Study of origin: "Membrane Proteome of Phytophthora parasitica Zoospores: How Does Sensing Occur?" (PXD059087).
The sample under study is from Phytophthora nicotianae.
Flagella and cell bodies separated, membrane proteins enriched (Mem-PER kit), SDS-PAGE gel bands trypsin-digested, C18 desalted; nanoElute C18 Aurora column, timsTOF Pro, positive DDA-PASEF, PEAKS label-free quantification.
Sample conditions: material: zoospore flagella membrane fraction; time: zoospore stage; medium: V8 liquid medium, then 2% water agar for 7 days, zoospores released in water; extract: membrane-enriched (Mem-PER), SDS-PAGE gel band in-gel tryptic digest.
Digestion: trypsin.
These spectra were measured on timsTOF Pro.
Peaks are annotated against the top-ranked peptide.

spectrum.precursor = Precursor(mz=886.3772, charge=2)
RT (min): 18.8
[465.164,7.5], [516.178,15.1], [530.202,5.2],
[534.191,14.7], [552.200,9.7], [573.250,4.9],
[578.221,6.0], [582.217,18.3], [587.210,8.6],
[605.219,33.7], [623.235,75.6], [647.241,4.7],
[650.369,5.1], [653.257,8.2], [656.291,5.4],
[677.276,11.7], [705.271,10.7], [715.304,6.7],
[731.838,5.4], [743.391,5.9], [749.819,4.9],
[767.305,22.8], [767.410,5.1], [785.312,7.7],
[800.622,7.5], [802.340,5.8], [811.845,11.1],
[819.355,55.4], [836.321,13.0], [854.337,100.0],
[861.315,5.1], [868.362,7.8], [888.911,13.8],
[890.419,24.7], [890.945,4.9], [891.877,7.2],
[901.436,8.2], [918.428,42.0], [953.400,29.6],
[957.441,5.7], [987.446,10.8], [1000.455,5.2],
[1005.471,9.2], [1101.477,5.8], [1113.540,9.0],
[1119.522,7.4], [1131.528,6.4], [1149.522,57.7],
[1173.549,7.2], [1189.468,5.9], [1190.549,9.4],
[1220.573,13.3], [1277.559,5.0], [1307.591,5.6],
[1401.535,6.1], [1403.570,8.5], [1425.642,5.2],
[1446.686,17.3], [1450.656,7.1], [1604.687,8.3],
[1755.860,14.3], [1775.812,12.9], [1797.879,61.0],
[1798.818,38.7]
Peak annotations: b4 (465.164), b5-H2O (534.191), b5 (552.200), y5 (582.217), b6-H2O (605.219), b6 (623.235), y6 (653.257), y7 (767.305), b8 (819.355), y8-H2O (836.321), y8 (854.337), b9 (918.428), y9 (953.400), b10-H2O (987.446), b10 (1005.471), b11-H2O (1101.477), b11 (1119.522), y11-H2O (1131.528), y11 (1149.522), b12 (1190.549), y12 (1220.573), b13 (1277.559), y13 (1307.591)
Putative peptide: EYDGSAPVVSNASC(+57.02)TTN (confidence 99%)
PTMs: carbamidomethylation on C14 | Elemental formula: C71H110N20O31S | Matched intensity: 57% | Cleavages seen: 9 of 16 | Precursor neutral mass: 1770.740 Da